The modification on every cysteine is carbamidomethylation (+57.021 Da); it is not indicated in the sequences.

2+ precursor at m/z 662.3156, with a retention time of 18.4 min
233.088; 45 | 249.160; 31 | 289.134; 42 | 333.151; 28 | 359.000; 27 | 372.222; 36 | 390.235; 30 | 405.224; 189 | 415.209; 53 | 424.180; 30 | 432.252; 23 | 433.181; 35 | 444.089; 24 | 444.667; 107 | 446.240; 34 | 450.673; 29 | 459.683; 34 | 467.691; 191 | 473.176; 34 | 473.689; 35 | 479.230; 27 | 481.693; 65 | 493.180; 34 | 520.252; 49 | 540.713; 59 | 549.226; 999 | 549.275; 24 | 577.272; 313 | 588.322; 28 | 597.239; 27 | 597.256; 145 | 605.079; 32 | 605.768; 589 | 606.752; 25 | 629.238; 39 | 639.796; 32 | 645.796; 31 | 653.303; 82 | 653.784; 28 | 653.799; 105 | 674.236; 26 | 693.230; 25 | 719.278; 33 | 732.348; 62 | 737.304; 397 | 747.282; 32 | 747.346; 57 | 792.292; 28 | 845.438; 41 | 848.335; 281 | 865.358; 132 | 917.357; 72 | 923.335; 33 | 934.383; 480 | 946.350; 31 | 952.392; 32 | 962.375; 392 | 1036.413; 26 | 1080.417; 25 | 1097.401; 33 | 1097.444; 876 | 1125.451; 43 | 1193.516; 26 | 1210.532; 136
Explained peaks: 289.134 y2-NH3, 372.222 b3-H2O, 390.235 b3, 405.224 y3, 424.180 y7-H2O^2+, 433.181 y7^2+, 467.691 y8^2+, 520.252 y4, 540.713 y9-NH3^2+, 549.226 y9^2+, 577.272 y5, 597.256 y10-NH3^2+, 605.768 y10^2+, 653.303 prec-H2O^2+, 653.799 prec-NH3^2+, 737.304 y6, 747.346 b6, 848.335 y7-NH3, 865.358 y7, 917.357 y8-NH3, 934.383 y8, 1080.417 y9-NH3, 1097.444 y9, 1193.516 y10-NH3, 1210.532 y10
Potential peptides:
- ILYS[Dehydrated]QCGDVMR - fairly high
Modifications: dehydration on S4
Precursor error: +4.2 ppm
Matched intensity: 76%
Bonds covered: 8 of 10
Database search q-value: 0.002
Order not fixed by the main ion series: V9-R11

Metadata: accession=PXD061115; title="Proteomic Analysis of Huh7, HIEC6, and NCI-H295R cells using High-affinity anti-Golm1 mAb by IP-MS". The sample originates from Homo sapiens. Sample conditions: strain: NCI-H295R; treatment: control IgG pull-down; extract: immunoprecipitation. Digestion was done with trypsin. Data acquired on Bruker Daltonics timsTOF series.